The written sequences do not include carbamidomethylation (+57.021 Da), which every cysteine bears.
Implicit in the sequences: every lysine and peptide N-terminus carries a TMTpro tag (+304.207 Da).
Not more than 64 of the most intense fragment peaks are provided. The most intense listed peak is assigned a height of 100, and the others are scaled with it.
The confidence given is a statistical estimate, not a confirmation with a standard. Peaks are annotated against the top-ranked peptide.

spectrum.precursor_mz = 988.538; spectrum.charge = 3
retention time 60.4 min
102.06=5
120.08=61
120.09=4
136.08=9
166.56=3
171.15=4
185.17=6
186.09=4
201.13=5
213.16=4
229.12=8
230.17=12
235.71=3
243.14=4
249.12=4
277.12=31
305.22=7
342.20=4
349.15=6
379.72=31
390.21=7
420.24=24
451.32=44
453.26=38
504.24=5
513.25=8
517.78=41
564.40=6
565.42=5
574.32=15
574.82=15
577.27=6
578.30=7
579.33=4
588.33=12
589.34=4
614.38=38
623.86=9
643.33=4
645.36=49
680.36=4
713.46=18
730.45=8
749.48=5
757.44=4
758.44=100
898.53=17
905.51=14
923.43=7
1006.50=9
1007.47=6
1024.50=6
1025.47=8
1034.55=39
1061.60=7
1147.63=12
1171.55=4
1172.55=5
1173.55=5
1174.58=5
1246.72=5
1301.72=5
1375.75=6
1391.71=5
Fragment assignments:
- 102.06: imm(E)
- 120.08: imm(F)
- 136.08: imm(Y)
- 185.17: int LV-CO
- 186.09: int GQ
- 201.13: int VE-CO
- 213.16: int LV
- 229.12: int VE
- 243.14: int EL
- 249.12: int FE-CO
- 277.12: int FE
- 305.22: intact tag
- 342.20: int ELV
- 349.15: int YGQ
- 390.21: int IFE
- 420.24: b1
- 451.32: y1
- 588.33: b3
- 614.38: y2
- 645.36: b4
- 713.46: y3
- 758.44: b5
- 898.53: y5
- 905.51: b6
- 1034.55: b7
- 1061.60: y6
- 1147.63: b8
- 1246.72: b9
- 1375.75: b10
Best match: DPAGIFELVEVVGNGTYGQVYK
Confidence: 90%
Elemental formula: C124[13C]14H213N27[15N]4O40; Intensity explained: 64%; Backbone bonds with an ion: 14 of 21; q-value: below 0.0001; Observed mass: 2962.592 Da; Residues the ladder does not order: P2-A3, V11-T16, G18-Q19

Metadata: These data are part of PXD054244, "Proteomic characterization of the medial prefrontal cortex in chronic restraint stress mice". Sample organism: Mus musculus. Sample details: material: medial prefrontal cortex. The peptides come from proteins digested with trypsin. Measured on Orbitrap Fusion Lumos.